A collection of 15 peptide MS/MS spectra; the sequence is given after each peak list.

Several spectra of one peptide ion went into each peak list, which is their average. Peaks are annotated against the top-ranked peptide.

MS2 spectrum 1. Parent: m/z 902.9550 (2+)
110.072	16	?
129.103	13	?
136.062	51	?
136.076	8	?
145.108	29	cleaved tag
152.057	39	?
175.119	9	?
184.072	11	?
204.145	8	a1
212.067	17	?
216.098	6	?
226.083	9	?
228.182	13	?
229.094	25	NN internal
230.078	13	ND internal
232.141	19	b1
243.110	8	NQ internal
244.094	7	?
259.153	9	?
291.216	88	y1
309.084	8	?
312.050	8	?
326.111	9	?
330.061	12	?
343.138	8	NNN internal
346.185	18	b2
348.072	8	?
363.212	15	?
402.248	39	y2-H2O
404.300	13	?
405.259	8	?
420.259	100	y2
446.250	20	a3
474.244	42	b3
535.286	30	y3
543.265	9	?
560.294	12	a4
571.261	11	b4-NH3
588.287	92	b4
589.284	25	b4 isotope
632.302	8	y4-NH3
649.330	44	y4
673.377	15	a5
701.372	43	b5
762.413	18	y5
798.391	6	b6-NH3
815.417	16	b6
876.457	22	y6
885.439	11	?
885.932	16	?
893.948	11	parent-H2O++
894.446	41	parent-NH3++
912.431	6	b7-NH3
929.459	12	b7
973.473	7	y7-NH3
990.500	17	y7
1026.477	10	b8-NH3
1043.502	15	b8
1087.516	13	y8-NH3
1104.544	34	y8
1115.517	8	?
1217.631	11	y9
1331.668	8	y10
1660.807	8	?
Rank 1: [+144.1021]-SNQNINNNINDEK[+144.1021]
Match confidence: firm, 99%
Competing matches: nothing close
Formula: C67[13C]6H121N23[15N]2O28

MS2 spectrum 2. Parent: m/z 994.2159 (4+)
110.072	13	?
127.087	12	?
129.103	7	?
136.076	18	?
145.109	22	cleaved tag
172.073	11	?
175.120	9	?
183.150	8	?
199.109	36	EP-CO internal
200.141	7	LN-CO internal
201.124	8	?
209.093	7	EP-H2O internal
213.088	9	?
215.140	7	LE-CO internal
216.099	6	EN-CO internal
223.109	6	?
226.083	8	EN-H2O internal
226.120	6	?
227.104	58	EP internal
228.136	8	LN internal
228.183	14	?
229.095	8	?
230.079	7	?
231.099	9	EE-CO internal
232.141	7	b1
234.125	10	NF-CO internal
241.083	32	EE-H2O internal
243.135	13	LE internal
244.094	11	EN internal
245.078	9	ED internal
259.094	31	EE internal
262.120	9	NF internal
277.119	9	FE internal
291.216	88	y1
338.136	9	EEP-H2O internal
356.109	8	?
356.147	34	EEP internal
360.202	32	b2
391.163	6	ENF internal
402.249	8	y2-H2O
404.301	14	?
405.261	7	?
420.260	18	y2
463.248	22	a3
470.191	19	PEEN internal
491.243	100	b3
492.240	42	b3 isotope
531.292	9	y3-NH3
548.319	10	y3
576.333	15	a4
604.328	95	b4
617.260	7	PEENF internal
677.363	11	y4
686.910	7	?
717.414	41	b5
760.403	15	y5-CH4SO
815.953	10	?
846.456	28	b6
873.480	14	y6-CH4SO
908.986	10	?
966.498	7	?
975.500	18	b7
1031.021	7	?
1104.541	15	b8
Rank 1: [+144.1021]-SQMILEEEPEENFEEDADEELNK[+144.1021]LM[+15.9949]EQEK[+144.1021]
Match confidence: good, 90%
Competing matches: nothing close
Formula: C159[13C]9H265N38[15N]3O65S2

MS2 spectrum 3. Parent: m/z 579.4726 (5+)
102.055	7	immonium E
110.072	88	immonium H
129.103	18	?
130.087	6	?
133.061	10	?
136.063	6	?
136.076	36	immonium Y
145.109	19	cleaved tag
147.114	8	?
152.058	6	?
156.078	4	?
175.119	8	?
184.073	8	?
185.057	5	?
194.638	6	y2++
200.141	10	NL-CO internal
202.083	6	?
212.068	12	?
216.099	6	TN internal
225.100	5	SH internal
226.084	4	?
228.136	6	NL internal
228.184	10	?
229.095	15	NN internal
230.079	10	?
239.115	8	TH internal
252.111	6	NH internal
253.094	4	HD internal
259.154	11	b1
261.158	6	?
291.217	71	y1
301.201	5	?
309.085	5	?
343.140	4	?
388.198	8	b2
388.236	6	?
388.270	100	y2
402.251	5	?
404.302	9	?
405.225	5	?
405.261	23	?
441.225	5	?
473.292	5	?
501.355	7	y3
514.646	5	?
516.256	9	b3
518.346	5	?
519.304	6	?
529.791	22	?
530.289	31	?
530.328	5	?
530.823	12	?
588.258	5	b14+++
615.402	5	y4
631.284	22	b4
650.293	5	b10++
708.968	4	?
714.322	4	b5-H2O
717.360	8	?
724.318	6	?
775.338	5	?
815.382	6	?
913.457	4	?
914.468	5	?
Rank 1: [+144.1021]-NEQDTNNTHTPNHDEYSHNLPK[+144.1021]
Match confidence: good, 90%
Competing matches: nothing close
Formula: C115[13C]6H181N37[15N]2O44

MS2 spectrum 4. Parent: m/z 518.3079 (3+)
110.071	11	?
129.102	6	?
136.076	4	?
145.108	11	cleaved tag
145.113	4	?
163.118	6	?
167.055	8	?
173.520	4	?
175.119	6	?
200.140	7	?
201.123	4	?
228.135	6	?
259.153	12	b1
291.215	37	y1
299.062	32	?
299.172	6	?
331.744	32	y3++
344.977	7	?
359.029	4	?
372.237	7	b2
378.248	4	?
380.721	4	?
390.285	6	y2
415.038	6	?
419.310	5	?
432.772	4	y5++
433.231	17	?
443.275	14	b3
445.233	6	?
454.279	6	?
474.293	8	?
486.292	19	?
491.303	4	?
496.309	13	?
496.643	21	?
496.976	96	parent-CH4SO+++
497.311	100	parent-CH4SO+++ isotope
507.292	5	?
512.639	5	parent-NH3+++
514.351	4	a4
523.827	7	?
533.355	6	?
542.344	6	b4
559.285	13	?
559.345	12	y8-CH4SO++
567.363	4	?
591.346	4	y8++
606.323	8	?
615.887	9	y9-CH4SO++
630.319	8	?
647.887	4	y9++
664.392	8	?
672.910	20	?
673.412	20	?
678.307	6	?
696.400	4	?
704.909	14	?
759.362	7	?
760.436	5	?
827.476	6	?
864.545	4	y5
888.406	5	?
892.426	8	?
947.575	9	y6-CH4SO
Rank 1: [+144.1021]-NLAVM[+15.9949]SDK[+144.1021]VK[+144.1021]
Match confidence: firm, 99%
Competing matches: nothing close
Formula: C59[13C]9H121N16[15N]3O19S

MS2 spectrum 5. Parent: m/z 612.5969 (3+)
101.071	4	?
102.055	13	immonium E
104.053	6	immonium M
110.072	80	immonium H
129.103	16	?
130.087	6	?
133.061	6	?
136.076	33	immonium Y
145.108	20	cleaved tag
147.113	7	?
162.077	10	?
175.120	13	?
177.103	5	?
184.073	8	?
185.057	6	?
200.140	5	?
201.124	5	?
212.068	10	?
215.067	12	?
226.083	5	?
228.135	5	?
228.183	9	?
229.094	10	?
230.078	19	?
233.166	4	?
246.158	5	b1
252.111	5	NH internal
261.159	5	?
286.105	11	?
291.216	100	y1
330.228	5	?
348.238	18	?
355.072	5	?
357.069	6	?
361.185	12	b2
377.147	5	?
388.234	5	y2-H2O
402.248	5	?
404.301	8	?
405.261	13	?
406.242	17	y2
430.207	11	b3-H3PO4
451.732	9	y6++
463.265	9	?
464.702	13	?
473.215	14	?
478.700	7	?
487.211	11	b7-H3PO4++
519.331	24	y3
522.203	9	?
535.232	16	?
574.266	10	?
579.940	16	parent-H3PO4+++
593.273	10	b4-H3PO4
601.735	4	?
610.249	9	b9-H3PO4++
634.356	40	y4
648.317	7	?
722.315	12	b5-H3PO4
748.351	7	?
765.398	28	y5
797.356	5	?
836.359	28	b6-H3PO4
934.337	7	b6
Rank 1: [+144.1021]-TDS[+79.9663]YENHMDLDK[+144.1021]
Match confidence: firm, 99%
Competing matches: nothing close
Formula: C68[13C]6H115N18[15N]2O30PS

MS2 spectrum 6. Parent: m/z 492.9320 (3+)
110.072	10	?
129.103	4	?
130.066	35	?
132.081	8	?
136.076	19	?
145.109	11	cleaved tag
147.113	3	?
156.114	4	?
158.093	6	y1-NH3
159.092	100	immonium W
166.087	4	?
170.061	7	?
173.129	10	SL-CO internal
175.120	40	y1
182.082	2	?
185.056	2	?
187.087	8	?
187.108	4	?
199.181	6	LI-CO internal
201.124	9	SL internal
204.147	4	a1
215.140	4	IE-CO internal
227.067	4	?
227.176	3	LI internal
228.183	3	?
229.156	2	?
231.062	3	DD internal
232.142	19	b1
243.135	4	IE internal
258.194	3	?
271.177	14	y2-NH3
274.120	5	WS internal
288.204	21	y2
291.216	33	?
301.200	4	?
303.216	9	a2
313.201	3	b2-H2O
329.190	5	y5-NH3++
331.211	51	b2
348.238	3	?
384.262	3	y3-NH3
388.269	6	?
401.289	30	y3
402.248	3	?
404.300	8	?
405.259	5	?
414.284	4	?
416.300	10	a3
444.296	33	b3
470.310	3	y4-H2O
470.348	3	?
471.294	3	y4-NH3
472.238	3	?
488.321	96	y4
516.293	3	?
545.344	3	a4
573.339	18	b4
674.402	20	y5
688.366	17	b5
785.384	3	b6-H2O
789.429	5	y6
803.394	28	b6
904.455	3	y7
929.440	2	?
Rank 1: [+144.1021]-SVIEDDWSLIR
Match confidence: firm, 99%
Competing matches: nothing close
Formula: C63[13C]3H105N16[15N]O21

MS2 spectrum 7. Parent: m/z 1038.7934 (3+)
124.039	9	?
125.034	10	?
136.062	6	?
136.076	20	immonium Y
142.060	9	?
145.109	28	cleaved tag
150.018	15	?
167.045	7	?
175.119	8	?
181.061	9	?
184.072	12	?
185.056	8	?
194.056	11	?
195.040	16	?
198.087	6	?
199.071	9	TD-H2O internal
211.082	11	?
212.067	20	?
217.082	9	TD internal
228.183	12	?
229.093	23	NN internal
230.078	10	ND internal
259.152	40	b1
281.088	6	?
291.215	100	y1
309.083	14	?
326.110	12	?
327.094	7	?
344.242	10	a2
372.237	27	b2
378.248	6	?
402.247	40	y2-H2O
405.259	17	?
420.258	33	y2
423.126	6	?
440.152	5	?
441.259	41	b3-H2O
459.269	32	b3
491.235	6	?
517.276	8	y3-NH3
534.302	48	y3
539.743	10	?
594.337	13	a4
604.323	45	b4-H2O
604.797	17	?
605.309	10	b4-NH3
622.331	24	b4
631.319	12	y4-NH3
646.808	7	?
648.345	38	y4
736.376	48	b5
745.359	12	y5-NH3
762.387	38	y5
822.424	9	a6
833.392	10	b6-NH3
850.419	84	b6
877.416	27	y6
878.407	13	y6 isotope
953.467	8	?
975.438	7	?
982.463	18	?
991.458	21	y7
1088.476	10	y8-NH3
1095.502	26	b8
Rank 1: [+144.1021]-NISYNNMNLTDENNNNNNDNNNEK[+144.1021]
Match confidence: firm, 99%
Competing matches: nothing close
Formula: C117[13C]6H192N40[15N]2O51S

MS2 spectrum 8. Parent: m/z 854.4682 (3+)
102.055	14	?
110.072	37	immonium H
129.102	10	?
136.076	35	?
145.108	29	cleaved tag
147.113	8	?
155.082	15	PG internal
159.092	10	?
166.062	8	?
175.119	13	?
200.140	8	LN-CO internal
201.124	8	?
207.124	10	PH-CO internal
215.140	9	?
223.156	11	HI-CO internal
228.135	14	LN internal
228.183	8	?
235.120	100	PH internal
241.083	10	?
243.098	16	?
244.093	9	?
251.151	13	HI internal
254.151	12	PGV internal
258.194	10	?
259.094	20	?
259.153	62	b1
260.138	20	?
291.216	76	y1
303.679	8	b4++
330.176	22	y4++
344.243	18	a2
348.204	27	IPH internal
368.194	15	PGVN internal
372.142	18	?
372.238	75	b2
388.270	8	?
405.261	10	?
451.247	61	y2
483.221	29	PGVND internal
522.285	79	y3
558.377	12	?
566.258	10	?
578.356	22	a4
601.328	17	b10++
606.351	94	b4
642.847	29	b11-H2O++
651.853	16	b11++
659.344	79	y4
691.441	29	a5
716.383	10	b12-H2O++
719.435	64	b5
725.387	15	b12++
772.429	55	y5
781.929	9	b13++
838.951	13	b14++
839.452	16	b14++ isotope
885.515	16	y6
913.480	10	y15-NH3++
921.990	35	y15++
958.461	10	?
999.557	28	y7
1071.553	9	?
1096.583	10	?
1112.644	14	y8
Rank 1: [+144.1021]-NIPHIPGVNDTFLNILHAC[+57.0215]K[+144.1021]
Match confidence: firm, 99%
Competing matches: nothing close
Formula: C110[13C]6H185N31[15N]2O30S
Species: Plasmodium falciparum

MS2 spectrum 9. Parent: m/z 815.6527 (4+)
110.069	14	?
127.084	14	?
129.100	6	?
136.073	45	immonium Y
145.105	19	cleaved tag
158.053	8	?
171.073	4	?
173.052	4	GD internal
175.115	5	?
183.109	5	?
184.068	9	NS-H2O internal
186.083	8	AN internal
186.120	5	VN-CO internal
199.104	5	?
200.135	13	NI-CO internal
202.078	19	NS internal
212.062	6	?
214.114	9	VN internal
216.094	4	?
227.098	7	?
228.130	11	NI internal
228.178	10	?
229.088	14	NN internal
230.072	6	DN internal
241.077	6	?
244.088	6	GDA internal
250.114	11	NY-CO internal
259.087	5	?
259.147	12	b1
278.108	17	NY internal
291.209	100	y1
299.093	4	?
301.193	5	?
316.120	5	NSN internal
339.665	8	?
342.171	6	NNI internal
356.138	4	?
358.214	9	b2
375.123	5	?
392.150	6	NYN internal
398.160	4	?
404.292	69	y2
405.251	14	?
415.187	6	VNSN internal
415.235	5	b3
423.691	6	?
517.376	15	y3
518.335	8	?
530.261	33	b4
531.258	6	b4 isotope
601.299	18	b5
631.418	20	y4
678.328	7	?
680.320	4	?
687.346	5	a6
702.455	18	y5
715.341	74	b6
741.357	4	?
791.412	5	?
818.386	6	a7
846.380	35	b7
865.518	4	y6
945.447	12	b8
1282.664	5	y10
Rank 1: [+144.1021]-NVGDANMVNSNVNYNNISTDNYANILK[+144.1021]
Match confidence: firm, 99%
Competing matches: nothing close
Formula: C132[13C]6H219N39[15N]2O48S

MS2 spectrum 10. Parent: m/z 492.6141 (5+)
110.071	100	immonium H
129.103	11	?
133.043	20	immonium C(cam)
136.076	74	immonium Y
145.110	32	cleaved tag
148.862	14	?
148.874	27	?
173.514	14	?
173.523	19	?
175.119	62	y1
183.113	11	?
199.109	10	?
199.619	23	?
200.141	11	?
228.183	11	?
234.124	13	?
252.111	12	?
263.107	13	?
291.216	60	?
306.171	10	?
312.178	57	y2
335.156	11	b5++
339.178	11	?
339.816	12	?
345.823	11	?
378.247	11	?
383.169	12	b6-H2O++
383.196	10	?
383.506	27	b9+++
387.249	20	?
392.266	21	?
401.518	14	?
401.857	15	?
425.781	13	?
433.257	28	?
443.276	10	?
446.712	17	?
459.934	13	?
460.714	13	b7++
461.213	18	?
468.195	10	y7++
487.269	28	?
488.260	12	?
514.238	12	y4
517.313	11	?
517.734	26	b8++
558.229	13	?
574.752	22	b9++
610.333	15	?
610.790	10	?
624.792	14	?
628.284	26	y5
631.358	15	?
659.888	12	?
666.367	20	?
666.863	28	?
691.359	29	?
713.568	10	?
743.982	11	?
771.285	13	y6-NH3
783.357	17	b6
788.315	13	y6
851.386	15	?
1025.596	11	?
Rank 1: [+144.1021]-SGHENNHNNVYNFC[+57.0215]NSDHR
Match confidence: firm, 99%
Competing matches: nothing close
Formula: C97[13C]3H143N36[15N]O35S

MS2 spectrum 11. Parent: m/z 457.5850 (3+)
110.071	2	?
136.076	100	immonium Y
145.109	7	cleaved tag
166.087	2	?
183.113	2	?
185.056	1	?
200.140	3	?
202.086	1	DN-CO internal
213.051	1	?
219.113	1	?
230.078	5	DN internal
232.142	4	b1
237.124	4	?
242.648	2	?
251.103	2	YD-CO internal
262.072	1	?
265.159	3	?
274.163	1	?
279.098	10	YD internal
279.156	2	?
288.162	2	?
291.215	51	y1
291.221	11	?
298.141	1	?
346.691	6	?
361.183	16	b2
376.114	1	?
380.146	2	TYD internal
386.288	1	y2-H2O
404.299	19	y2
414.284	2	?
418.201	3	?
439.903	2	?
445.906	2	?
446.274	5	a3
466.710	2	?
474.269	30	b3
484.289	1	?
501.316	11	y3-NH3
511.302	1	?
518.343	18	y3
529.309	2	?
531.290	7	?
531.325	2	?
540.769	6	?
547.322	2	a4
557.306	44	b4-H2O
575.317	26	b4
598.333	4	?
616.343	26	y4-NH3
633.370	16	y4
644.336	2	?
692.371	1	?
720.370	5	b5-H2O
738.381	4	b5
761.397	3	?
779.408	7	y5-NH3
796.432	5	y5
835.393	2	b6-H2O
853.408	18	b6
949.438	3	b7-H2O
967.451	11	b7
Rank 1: [+144.1021]-SELTYDNLK[+144.1021]
Match confidence: firm, 99%
Competing matches: nothing close
Formula: C55[13C]6H99N13[15N]2O20

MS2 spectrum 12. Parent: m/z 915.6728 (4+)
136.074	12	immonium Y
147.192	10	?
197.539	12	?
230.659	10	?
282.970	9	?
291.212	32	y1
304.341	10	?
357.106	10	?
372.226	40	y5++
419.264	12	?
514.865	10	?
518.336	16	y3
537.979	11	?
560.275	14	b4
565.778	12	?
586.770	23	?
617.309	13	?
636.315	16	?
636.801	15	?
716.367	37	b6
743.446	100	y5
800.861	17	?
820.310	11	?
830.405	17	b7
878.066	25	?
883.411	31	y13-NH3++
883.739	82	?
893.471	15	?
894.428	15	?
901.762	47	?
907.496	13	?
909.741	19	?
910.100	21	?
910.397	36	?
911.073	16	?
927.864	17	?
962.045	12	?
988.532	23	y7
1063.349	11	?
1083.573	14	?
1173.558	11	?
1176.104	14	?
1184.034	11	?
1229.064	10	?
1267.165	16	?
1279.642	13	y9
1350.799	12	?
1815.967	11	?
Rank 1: [+144.1021]-SNVDGVNNNNVDNVDYM[+15.9949]NNQQYNMPQNLK[+144.1021]
Match confidence: good, 85%
Competing matches: [+144.1021]-SNVDGVNNNNVDNVDYMNNQQYNM[+15.9949]PQNLK[+144.1021] (speculative, 5%)
Formula: C145[13C]6H235N45[15N]2O55S2

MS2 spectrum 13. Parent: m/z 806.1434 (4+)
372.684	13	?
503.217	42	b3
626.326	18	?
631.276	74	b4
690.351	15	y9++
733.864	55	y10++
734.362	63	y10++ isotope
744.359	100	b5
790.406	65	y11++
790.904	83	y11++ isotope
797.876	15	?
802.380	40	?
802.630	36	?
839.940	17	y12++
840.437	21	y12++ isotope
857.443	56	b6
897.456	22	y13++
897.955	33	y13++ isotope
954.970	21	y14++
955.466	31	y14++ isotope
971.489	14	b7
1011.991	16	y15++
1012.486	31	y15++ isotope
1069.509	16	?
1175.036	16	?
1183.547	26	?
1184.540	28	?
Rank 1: [+144.1021]-QDDQLLNNNNDDVLSESNNENK[+144.1021]EK[+144.1021]
Match confidence: firm, 99%
Competing matches: nothing close
Formula: C122[13C]9H213N38[15N]3O53
Species: Plasmodium falciparum

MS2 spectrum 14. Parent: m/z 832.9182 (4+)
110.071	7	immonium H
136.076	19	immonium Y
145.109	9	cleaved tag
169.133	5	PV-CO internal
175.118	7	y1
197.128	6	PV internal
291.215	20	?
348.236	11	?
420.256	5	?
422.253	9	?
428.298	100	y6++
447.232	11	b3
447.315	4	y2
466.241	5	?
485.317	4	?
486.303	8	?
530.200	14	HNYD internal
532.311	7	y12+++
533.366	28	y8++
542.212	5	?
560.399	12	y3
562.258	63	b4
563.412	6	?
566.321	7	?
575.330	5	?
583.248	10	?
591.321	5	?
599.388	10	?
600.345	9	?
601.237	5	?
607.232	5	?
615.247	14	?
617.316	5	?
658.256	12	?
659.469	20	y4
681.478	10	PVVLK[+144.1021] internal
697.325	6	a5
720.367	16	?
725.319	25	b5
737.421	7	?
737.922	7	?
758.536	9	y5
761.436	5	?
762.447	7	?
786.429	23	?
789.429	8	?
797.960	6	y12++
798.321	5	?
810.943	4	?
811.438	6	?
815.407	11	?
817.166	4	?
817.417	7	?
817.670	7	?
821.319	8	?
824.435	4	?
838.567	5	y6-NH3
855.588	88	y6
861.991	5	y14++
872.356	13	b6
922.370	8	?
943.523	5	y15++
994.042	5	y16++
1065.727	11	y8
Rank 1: [+144.1021]-SSQDYM[+15.9949]NNELTYGAHNYDPIPVVLK[+144.1021]R
Match confidence: firm, 99%
Competing matches: nothing close
Formula: C141[13C]6H226N38[15N]2O46S
Species: Plasmodium falciparum

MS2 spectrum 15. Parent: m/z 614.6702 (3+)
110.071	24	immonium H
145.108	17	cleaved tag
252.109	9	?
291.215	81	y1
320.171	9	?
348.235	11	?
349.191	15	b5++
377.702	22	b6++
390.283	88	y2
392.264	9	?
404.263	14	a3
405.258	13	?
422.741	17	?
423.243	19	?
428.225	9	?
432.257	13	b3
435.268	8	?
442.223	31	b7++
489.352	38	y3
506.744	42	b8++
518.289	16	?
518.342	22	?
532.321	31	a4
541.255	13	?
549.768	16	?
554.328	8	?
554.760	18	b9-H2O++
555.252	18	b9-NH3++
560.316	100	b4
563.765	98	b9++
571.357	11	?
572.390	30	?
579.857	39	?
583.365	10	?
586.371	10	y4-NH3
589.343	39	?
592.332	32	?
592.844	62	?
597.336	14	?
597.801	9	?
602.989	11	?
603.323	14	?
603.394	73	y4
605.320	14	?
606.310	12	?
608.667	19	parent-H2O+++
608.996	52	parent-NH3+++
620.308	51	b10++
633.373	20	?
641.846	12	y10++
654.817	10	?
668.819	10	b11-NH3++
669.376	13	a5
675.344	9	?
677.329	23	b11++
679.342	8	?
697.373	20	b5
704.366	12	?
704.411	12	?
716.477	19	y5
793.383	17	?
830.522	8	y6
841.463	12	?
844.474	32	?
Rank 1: [+144.1021]-SSIQHGEENLNVVK[+144.1021]
Match confidence: firm, 99%
Competing matches: nothing close
Formula: C73[13C]6H132N22[15N]2O26

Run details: Taxon: Plasmodium falciparum. The experiment used HCD for fragmentation.